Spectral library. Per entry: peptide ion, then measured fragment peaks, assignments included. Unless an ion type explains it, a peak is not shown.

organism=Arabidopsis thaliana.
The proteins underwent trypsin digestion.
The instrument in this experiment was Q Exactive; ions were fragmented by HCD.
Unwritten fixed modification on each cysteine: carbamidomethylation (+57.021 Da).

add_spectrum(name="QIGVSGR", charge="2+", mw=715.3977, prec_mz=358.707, data=[(101.071, 51, "a1"), (112.087, 44, "imm. R-NH3"), (129.103, 363, "int(GV-CO)"), (143.118, 43, "int(IG-CO)"), (145.061, 27, "int(SG)"), (157.097, 62, "int(GV)"), (158.093, 235, "y1-NH3"), (159.113, 92, "int(VS-CO)"), (171.113, 46, "int(IG)"), (175.119, 324, "y1"), (187.108, 23, "int(VS)"), (214.156, 205, "a2"), (215.115, 105, "y2-NH3"), (224.140, 59, "b2-H2O"), (225.123, 59, "b2-NH3"), (229.131, 18, "y5-H2O²⁺"), (232.141, 84, "y2"), (244.129, 33, "int(GVS)"), (281.161, 32, "b3-H2O"), (301.160, 15, "y3-H2O"), (302.146, 214, "y3-NH3"), (319.173, 565, "y3"), (349.702, 55, "p-H2O²⁺"), (418.242, 83, "y4"), (457.252, 42, "y5-H2O"), (458.237, 70, "y5-NH3"), (475.263, 1000, "y5"), (588.347, 79, "y6")])
Probability: 99%

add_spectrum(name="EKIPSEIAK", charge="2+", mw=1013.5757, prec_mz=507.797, data=[(102.055, 12, "a1"), (129.103, 494, "y1-H2O"), (130.087, 31, "y1-NH3"), (147.113, 71, "y1"), (157.098, 25, "int(PS-CO)"), (167.082, 32, "int(PS-H2O)"), (185.093, 46, "int(PS)"), (200.140, 13, "y2-H2O"), (218.151, 82, "y2"), (240.135, 619, "b2-H2O"), (258.146, 115, "b2"), (296.125, 63, "int(PSE-H2O)"), (314.136, 215, "int(PSE)"), (322.685, 37, "y6²⁺"), (330.167, 22, "int(SEI)"), (331.235, 82, "y3"), (343.234, 11, "a3"), (353.219, 211, "b3-H2O"), (371.230, 284, "b3"), (399.225, 86, "b7²⁺"), (401.204, 12, "int(SEIA)"), (427.220, 207, "int(IPSE)"), (442.267, 12, "y4-H2O"), (460.278, 40, "y4"), (498.257, 112, "int(PSEIA)"), (498.792, 21, "p-H2O²⁺"), (529.301, 10, "y5-H2O"), (547.310, 71, "y5"), (626.354, 40, "y6-H2O"), (644.364, 1000, "y6"), (666.350, 16, "b6-H2O"), (684.359, 12, "b6"), (739.440, 15, "y7-H2O"), (757.448, 217, "y7")])
Probability: 99%

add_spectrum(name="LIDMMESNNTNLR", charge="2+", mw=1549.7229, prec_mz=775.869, data=[(102.055, 128, "imm. E"), (104.053, 413, "imm. M"), (175.119, 535, "y1"), (199.181, 1000, "a2"), (227.176, 420, "b2"), (342.203, 734, "b3"), (617.332, 115, "y5"), (818.423, 559, "y7"), (947.458, 577, "y8"), (1078.491, 353, "y9"), (1324.555, 220, "y11")])
Probability: 99%

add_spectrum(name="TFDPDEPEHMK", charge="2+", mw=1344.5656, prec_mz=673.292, data=[(110.071, 116, "imm. H"), (120.081, 118, "imm. F"), (129.103, 221, "y1-H2O"), (130.086, 111, "y1-NH3"), (147.113, 293, "y1"), (185.092, 85, "int(DP-CO)"), (213.085, 128, "int(DP)"), (221.129, 1000, "a2"), (249.124, 242, "b2"), (263.103, 99, "int(FD)"), (312.156, 84, "y5-H2O²⁺"), (328.116, 69, "int(DPD)"), (342.131, 99, "int(PDE)"), (364.154, 229, "b3"), (415.212, 174, "y3"), (491.720, 295, "y8²⁺"), (641.307, 414, "y5"), (705.282, 89, "int(PDEPEH)"), (752.344, 111, "y6-H2O"), (770.351, 191, "y6"), (885.380, 147, "y7"), (982.433, 490, "y8"), (1097.453, 78, "y9")])
Probability: 99%